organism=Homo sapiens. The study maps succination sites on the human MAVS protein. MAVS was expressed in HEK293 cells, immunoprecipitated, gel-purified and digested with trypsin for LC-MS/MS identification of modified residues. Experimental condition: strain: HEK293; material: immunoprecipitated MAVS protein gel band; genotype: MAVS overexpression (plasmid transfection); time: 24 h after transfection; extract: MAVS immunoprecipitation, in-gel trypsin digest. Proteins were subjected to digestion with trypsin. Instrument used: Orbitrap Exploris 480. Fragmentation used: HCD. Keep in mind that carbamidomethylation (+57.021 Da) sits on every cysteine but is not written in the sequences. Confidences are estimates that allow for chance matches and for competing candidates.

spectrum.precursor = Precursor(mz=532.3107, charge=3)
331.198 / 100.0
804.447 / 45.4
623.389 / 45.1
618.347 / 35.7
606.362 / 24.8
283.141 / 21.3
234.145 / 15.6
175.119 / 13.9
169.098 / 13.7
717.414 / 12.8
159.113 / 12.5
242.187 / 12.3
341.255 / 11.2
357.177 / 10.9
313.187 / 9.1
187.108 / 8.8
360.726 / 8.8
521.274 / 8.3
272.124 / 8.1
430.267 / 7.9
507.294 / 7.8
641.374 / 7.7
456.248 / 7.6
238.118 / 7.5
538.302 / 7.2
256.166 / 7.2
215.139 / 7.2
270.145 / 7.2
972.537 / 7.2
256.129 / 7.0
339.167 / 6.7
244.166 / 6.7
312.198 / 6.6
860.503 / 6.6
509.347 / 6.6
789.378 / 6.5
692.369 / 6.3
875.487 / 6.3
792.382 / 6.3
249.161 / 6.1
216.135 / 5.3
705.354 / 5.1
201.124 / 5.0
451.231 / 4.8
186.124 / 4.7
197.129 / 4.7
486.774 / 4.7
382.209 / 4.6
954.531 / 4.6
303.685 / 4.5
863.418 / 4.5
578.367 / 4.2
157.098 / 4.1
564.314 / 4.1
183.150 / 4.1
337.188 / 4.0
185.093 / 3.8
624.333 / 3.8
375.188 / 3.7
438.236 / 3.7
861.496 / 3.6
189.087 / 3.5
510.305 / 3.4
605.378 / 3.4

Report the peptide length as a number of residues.
16 residues in total.

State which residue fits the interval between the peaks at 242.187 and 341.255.
Between the peaks lies a gap of 99.068, matching valine (V), for which the residue mass is 99.068.

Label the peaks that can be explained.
{"y3-18(2+)": 157.098, "internal SV-28": 159.113, "internal PA": 169.098, "internal PS": 185.093, "internal SV": 187.108, "internal ST": 189.087, "internal VP": 197.129, "internal TV": 201.124, "y2-18": 216.135, "y2": 234.145, "internal PAS-18": 238.118, "b2": 242.187, "internal PAS": 256.129, "internal PAN": 283.141, "b6-17(2+)": 303.685, "b6(2+)": 312.198, "y3-18": 313.187, "y3": 331.198, "b3": 341.255, "b7(2+)": 360.726, "internal SVST": 375.188, "internal VPAN": 382.209, "y4": 430.267, "internal PANPA": 451.231, "y10(2+)": 486.774, "b5": 509.347, "b6-18": 605.378, "b6-17": 606.362, "y6": 618.347, "b6": 623.389, "y7": 717.414, "y8": 804.447, "b9-18": 860.503, "y9": 875.487, "y10-18": 954.531, "y10": 972.537}

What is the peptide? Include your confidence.
LKVPANPASVSTVPSK - almost certain

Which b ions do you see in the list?
b2, b3, b5, b6 and b7.